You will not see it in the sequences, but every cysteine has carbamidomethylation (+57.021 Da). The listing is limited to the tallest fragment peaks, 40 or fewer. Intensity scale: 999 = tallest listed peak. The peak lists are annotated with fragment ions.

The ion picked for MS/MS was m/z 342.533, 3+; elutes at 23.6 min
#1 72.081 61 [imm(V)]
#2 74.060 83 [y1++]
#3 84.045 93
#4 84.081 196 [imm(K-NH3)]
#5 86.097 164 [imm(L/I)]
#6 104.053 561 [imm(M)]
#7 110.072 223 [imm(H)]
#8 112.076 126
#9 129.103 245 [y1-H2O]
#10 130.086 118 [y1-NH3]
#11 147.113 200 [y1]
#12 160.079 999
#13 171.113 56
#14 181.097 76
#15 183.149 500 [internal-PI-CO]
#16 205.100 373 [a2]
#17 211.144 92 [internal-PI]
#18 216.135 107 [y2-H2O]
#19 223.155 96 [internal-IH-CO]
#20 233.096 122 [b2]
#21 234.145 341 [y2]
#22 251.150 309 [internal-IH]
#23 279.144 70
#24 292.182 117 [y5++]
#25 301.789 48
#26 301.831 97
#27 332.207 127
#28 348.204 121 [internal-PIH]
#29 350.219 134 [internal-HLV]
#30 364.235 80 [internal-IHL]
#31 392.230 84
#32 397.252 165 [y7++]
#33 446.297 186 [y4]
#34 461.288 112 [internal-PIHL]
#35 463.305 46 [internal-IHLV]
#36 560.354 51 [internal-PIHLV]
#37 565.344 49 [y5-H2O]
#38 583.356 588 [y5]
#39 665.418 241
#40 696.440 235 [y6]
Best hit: MTPIHLVSK
Assignment confidence: 0.99
Modifications: none | Calculated mass: 1024.5739 Da | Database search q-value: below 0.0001 | Protein match: Uncharacterized protein (SMACR_05305, A0A8S8ZWL5) | Location: 1-9 | Organism: Sordaria macrospora | Neutral mass: 1024.577 Da

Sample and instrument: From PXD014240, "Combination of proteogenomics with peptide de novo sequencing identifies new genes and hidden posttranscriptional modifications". Sample: Sordaria macrospora. Experimental condition: strain: R19027 (wild type); genotype: wild type; genome: PRJNA391581; material: mycelium; time: 7 days; medium: BMM liquid medium; method: trypsin digestion, pH 8. Digestion: trypsin.